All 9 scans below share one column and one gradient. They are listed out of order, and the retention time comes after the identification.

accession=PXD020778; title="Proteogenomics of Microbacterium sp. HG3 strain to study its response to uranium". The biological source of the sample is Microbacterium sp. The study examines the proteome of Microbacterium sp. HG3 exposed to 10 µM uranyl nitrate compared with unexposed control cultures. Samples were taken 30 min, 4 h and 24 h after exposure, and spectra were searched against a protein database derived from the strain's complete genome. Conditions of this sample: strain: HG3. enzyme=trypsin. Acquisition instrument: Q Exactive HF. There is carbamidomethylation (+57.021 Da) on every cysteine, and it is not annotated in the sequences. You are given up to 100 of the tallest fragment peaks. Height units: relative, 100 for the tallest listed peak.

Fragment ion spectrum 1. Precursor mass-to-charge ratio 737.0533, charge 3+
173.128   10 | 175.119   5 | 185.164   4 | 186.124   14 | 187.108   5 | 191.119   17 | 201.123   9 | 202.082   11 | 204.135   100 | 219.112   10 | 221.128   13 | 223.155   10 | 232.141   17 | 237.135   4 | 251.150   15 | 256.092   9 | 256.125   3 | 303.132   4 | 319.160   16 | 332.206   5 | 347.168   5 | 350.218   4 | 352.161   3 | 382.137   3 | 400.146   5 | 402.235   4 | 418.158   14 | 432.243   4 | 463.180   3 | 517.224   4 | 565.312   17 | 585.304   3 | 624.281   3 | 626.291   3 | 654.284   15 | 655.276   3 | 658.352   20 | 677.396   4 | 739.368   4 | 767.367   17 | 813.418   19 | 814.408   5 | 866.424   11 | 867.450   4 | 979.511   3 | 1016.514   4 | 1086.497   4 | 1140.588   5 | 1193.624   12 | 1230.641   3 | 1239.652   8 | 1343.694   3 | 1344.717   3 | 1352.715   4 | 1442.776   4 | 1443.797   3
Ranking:
- SGGTDVHLVLVDLRDAEIDGK (confident, 99%)
What each peak is: 186.124 -> y2-H2O+, 187.108 -> y2-NH3+, 202.082 -> b3+, 204.135 -> y2+, 223.155 -> internal HL-CO, 237.135 -> internal VH, 251.150 -> internal HL, 303.132 -> b4+, 319.160 -> y3+, 350.218 -> internal VHL, 352.161 -> internal DVH, 400.146 -> b5-H2O+, 418.158 -> b5+, 432.243 -> y4+, 517.224 -> b6+, 626.291 -> a7+, 654.284 -> b7+, 739.368 -> a8+, 767.367 -> b8+, 866.424 -> b9+, 979.511 -> b10+, 1193.624 -> b12+, 1230.641 -> y11+, 1343.694 -> y12+, 1442.776 -> y13+
Recorded at 74.3 min

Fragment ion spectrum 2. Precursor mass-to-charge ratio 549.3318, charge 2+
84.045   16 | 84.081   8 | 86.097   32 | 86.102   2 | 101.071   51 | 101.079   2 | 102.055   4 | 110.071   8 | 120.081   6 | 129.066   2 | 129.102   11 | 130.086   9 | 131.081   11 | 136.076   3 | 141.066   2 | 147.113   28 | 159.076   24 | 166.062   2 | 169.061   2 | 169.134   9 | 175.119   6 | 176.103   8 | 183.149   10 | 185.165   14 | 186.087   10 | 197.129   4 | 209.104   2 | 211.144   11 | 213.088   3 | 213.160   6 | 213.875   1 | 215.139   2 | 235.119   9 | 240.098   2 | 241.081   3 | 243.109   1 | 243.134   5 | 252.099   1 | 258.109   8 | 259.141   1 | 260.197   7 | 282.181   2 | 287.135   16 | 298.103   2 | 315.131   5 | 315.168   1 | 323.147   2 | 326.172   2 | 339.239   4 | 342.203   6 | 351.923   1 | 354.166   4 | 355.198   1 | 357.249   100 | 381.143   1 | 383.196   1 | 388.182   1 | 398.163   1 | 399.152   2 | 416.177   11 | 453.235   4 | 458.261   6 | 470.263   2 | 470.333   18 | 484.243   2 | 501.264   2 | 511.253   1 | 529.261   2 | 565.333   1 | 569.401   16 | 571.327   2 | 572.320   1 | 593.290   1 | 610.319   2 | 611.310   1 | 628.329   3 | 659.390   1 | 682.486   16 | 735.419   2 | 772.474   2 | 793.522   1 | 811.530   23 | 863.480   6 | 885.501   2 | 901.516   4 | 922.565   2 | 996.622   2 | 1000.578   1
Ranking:
- TGQEIVIPLK (confident, 99%)
What each peak is: 84.045 -> immonium E-H2O, 84.081 -> immonium K-NH3, 86.097 -> immonium L/I, 101.071 -> immonium Q, 102.055 -> immonium E, 129.102 -> y1-H2O+, 130.086 -> y1-NH3+, 131.081 -> a2+, 141.066 -> b2-H2O+, 147.113 -> y1+, 159.076 -> b2+, 183.149 -> internal IP-CO, 185.165 -> internal IV-CO, 186.087 -> internal GQ, 211.144 -> internal IP, 213.160 -> internal IV, 215.139 -> internal EI-CO, 240.098 -> internal QE-H2O, 243.134 -> internal EI, 258.109 -> internal QE, 259.141 -> a3+, 260.197 -> y2+, 287.135 -> b3+, 315.131 -> internal GQE, 339.239 -> y3-H2O+, 342.203 -> internal EIV, 357.249 -> y3+, 388.182 -> a4+, 398.163 -> b4-H2O+, 399.152 -> b4-NH3+, 416.177 -> b4+, 470.263 -> internal QEIV, 470.333 -> y4+, 501.264 -> a5+, 511.253 -> b5-H2O+, 529.261 -> b5+, 569.401 -> y5+, 610.319 -> b6-H2O+, 628.329 -> b6+, 682.486 -> y6+, 793.522 -> y7-H2O+, 811.530 -> y7+, 922.565 -> y8-NH3+
Recorded at 55.2 min

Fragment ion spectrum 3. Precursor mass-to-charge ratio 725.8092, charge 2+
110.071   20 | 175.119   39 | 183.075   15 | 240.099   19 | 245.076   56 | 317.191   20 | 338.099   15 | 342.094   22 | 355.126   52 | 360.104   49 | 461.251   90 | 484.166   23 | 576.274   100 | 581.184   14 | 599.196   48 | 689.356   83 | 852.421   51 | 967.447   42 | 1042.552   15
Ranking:
- (pyro)-QQDEDYIDGSAAR (confident, 99%)
What each peak is: 175.119 -> y1+, 240.099 -> b2+, 245.076 -> internal DE, 317.191 -> y3+, 338.099 -> b3-NH3+, 342.094 -> internal DED-H2O, 355.126 -> b3+, 360.104 -> internal DED, 461.251 -> y5+, 484.166 -> b4+, 576.274 -> y6+, 581.184 -> b5-H2O+, 599.196 -> b5+, 689.356 -> y7+, 852.421 -> y8+, 967.447 -> y9+
Recorded at 46.5 min

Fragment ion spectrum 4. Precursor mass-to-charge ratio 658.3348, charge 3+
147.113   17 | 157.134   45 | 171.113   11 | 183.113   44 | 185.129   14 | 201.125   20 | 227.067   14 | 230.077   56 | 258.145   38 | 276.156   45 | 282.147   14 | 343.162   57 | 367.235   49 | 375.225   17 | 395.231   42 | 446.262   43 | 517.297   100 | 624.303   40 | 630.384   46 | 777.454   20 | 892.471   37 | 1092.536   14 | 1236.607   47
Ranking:
- (pyro)-QVAINDIGSAEDFLAAVEK (confident, 99%)
What each peak is: 147.113 -> y1+, 157.134 -> internal AI-CO, 171.113 -> internal VA, 183.113 -> a2+, 185.129 -> internal AI, 230.077 -> internal ND, 258.145 -> y2-H2O+, 276.156 -> y2+, 282.147 -> b3+, 343.162 -> internal IND, 367.235 -> a4+, 375.225 -> y3+, 395.231 -> b4+, 446.262 -> y4+, 517.297 -> y5+, 624.303 -> b6+, 630.384 -> y6+, 777.454 -> y7+, 892.471 -> y8+, 1236.607 -> y12+
Recorded at 133.8 min

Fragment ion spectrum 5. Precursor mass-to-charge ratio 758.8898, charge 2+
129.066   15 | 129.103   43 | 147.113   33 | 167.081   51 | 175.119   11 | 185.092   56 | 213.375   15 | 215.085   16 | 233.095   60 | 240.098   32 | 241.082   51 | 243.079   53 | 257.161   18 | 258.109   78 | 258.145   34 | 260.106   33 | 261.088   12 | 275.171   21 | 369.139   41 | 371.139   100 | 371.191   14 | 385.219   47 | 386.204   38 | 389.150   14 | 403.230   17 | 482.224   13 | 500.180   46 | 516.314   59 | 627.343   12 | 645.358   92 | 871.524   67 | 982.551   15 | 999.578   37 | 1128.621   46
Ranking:
- EMQEQLLELQQK (confident, 99%)
What each peak is: 129.103 -> y1-H2O+, 147.113 -> y1+, 233.095 -> a2+, 240.098 -> internal QE-H2O, 243.079 -> b2-H2O+, 257.161 -> y2-H2O+, 258.109 -> internal QE, 258.145 -> y2-NH3+, 260.106 -> internal MQ, 261.088 -> b2+, 275.171 -> y2+, 371.139 -> b3-H2O+, 371.191 -> internal EQL, 385.219 -> y3-H2O+, 386.204 -> y3-NH3+, 389.150 -> b3+, 403.230 -> y3+, 500.180 -> b4-H2O+, 516.314 -> y4+, 627.343 -> y5-H2O+, 645.358 -> y5+, 871.524 -> y7+, 982.551 -> y8-NH3+, 999.578 -> y8+, 1128.621 -> y9+
Recorded at 57.8 min

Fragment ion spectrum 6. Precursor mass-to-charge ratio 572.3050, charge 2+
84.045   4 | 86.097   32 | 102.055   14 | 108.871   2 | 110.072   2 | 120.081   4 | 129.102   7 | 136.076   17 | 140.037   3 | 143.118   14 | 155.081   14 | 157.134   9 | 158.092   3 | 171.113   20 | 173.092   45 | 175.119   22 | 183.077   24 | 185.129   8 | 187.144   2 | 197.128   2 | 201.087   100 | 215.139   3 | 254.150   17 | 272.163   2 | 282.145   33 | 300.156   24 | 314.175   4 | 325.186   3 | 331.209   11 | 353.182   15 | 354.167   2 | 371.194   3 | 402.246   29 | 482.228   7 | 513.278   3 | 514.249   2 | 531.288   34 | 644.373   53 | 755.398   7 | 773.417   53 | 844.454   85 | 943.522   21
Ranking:
- EAVAELEAGVR (confident, 99%)
What each peak is: 84.045 -> immonium E-H2O, 86.097 -> immonium L/I, 102.055 -> a1+, 143.118 -> internal AV-CO, 158.092 -> y1-NH3+, 171.113 -> internal AV, 173.092 -> a2+, 175.119 -> y1+, 183.077 -> b2-H2O+, 201.087 -> b2+, 272.163 -> a3+, 282.145 -> b3-H2O+, 300.156 -> b3+, 314.175 -> y6-NH3++, 331.209 -> y3+, 353.182 -> b4-H2O+, 371.194 -> b4+, 402.246 -> y4+, 482.228 -> b5-H2O+, 513.278 -> y5-H2O+, 531.288 -> y5+, 644.373 -> y6+, 755.398 -> y7-H2O+, 773.417 -> y7+, 844.454 -> y8+, 943.522 -> y9+
Recorded at 40.2 min

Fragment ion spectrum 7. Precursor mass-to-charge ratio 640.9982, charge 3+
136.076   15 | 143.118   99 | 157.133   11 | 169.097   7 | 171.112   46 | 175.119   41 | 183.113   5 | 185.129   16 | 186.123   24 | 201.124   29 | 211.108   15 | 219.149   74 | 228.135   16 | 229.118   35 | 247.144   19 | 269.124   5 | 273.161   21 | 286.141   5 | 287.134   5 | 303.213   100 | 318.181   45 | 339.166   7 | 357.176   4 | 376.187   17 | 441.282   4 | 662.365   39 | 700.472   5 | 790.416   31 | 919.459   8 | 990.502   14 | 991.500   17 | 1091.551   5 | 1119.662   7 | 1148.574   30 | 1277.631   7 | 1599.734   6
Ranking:
- GLFVEVQGTAEGAPFDKR (confident, 99%)
What each peak is: 143.118 -> a2+, 169.097 -> internal AP, 171.112 -> b2+, 175.119 -> y1+, 201.124 -> internal VE-CO, 211.108 -> internal VE-H2O, 219.149 -> internal FV-CO, 228.135 -> internal VQ, 229.118 -> internal VE, 247.144 -> internal FV, 269.124 -> internal QGT-H2O, 287.134 -> internal QGT, 303.213 -> y2+, 318.181 -> b3+, 339.166 -> internal EVQ-H2O, 357.176 -> internal EVQ, 376.187 -> internal FVE, 662.365 -> y5+, 790.416 -> y7+, 919.459 -> y8+, 990.502 -> y9+, 991.500 -> y9+ isotope, 1091.551 -> y10+, 1148.574 -> y11+
Recorded at 64.0 min

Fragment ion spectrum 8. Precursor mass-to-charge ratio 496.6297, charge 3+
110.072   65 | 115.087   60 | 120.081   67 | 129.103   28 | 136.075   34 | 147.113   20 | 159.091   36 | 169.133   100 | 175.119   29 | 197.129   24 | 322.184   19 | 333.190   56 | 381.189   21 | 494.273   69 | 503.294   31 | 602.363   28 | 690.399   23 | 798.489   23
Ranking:
- ATAHLPVPVVGLWK (confident, 99%)
What each peak is: 110.072 -> immonium H, 129.103 -> y1-H2O+, 147.113 -> y1+, 159.091 -> immonium W, 169.133 -> internal PV-CO, 197.129 -> internal PV, 333.190 -> y2+, 381.189 -> b4+, 494.273 -> b5+, 503.294 -> y4+, 602.363 -> y5+, 690.399 -> b7+, 798.489 -> y7+
Recorded at 75.6 min

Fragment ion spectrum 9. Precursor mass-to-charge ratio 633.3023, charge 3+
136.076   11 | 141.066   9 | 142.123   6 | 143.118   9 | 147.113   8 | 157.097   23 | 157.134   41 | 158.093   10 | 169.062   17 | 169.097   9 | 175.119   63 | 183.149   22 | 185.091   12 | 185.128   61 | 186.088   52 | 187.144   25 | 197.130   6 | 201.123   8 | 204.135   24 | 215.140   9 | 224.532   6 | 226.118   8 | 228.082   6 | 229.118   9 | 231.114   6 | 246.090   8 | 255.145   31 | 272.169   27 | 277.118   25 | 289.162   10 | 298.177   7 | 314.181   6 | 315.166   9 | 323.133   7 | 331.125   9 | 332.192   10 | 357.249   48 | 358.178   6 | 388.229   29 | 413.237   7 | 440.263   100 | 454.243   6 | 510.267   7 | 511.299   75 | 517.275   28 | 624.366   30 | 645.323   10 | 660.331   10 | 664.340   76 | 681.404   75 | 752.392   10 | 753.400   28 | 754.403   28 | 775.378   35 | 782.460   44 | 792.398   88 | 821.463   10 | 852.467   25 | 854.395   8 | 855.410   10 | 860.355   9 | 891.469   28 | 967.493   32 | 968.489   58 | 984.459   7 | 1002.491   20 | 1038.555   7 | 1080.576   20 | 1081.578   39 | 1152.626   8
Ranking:
- ANVNMSDQFVQFEVNR (confident, 99%)
What each peak is: 158.093 -> a2+, 169.062 -> b2-NH3+, 175.119 -> y1+, 186.088 -> b2+, 289.162 -> y2+, 331.125 -> internal SDQ, 388.229 -> y3+, 517.275 -> y4+, 664.340 -> y5+, 775.378 -> y6-NH3+, 792.398 -> y6+, 860.355 -> b8+, 891.469 -> y7+
Looks chimeric with: DNKPLGTFELTGIAPAPR (3+), giving 440.263 -> y4+, 511.299 -> y5+, 681.404 -> y7+, 1002.491 -> b9+
Recorded at 74.3 min